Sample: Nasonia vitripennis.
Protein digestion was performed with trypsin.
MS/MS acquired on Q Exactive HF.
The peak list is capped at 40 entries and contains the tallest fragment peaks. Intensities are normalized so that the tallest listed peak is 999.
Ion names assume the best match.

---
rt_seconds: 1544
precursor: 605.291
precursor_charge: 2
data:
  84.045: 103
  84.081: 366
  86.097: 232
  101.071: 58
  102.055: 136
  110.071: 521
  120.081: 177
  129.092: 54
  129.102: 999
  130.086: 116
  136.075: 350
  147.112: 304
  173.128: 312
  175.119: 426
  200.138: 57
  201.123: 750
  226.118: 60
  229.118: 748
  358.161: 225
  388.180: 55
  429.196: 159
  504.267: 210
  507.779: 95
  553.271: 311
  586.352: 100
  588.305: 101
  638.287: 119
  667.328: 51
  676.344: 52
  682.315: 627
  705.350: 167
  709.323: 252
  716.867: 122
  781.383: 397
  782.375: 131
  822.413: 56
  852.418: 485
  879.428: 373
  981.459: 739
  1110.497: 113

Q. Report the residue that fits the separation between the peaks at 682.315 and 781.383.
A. Here the gap is 99.068, a match for valine (V) with its residue mass of 99.068.

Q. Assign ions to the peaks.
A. 84.045 -> E-H2O immonium; 101.071 -> Q immonium; 102.055 -> E immonium; 136.075 -> Y immonium; 175.119 -> y1; 201.123 -> a2; 229.118 -> b2; 358.161 -> b3; 429.196 -> b4; 553.271 -> y4; 682.315 -> y5; 781.383 -> y6; 852.418 -> y7; 981.459 -> y8; 1110.497 -> y9

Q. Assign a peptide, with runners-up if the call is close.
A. VEEAVESYQR
Match confidence: secure

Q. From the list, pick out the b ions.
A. b2, b3 and b4.

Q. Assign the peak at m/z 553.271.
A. m/z 553.271 = y4; the last 4 residues (SYQR), charge 1+.

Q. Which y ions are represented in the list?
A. y1, y4, y5, y6, y7, y8 and y9.

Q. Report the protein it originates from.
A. Soluble NSF attachment protein (A0A7M7QDW3), residues 35 to 44.